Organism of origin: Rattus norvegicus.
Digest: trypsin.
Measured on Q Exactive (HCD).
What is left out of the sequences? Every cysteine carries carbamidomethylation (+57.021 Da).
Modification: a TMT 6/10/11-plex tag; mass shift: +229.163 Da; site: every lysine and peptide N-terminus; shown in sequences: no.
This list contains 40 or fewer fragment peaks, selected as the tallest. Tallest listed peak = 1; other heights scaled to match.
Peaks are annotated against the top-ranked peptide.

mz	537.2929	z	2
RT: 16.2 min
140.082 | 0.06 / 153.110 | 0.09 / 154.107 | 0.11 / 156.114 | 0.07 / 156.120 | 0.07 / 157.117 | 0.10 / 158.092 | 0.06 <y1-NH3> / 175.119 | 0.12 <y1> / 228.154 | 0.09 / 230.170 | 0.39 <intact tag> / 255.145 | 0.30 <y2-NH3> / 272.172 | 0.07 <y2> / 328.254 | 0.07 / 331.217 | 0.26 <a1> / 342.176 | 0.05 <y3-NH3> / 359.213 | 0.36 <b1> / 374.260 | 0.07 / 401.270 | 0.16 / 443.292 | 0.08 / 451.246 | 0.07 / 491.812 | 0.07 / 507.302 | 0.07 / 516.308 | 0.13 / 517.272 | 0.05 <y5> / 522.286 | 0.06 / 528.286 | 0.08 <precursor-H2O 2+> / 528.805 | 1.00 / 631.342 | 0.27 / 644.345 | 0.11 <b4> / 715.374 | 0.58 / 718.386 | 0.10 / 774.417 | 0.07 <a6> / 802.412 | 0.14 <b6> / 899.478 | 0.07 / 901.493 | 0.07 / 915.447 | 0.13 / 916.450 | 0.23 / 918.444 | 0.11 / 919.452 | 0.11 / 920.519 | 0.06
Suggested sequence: EPTSASPR (near certain)
Mods: only the fixed ones | Theoretical neutral mass: 1072.5716 Da | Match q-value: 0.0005